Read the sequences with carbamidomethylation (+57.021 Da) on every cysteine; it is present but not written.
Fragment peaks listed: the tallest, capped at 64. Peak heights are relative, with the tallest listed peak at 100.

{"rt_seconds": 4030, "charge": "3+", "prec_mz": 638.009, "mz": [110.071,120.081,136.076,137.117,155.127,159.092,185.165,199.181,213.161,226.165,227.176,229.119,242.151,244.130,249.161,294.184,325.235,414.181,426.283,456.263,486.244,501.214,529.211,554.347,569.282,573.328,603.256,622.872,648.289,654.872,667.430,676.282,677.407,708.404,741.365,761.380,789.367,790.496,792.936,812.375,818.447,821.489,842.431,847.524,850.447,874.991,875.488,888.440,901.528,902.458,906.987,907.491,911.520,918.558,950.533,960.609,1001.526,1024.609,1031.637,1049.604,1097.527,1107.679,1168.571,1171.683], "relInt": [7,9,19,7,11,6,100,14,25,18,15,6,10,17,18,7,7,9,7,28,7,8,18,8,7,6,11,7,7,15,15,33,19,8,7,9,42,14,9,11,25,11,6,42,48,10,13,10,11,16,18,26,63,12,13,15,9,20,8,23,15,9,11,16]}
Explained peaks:
| m/z | ion |
|---|---|
| 155.127 | y1 +K[Label:13C(6)15N(2)] |
| 226.165 | y2 +A |
| 325.235 | y3 +V |
| 426.283 | y4 +T |
| 554.347 | y5 +Q |
| 667.430 | y6 +L |
| 911.520 | y8 +PM[Oxidation] |
| 456.263 | y8²⁺ |
| 1024.609 | y9 +L |
| 1171.683 | y10 +F |
| 654.872 | y11²⁺ +H |
| 792.936 | y13²⁺ +FE |
| 850.447 | y14²⁺ +D |
| 906.987 | y15²⁺ +L |
| 213.161 | b2 +VL |
| 741.365 | b6 |
| 888.440 | b7 +F |
| 1001.526 | b8 +L |
| 137.117 | y1-H2O |
| 847.524 | y8-CH4SO |
| 960.609 | y9-CH4SO |
| 1107.679 | y10-CH4SO |
| 622.872 | y11-CH4SO²⁺ |
| 818.447 | y14-CH4SO²⁺ |
| 874.991 | y15-CH4SO²⁺ |
| 185.165 | a2 |
| 229.119 | LD internal |
| 242.151 | LQ internal |
| 414.181 | FEH internal |
| 486.244 | PM[Oxidation]LQ internal |
| 529.211 | DFEH internal |
| 110.071 | immonium H |
| 120.081 | immonium F |
| 875.488 | y15-CH4SO²⁺ M+1 |
| 907.491 | y15²⁺ M+1 |
ID: VLDFEHFLPM[Oxidation]LQTVAK[Label:13C(6)15N(2)]
Estimated confidence: secure
PTMs: oxidation on M10 and a heavy SILAC label on K16 | Chemical formula: C83[13C]6H138N18[15N]2O24S | Explained intensity: 62% | Backbone bonds with an ion: 13 of 15 | Protein: Myosin light polypeptide 6 (MYL6, P60660) | Protein positions: 64-79 | Protein's organism: Homo sapiens | Precursor neutral mass: 1911.005 Da | Order not fixed by the main ion series: F4-E5, P9-M10

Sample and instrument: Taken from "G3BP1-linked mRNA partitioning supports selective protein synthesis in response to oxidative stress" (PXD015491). The sample originates from Homo sapiens. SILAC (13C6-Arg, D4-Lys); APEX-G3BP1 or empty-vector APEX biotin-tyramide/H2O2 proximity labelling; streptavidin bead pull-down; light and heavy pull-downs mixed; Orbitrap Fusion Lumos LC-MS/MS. Experimental condition: strain: PC-3; material: cells; extract: streptavidin pull-down of APEX-biotinylated proteins; silac mix: light empty-vector APEX control and heavy APEX-G3BP1. The digestion used trypsin. Instrument: Orbitrap Fusion Lumos, HCD.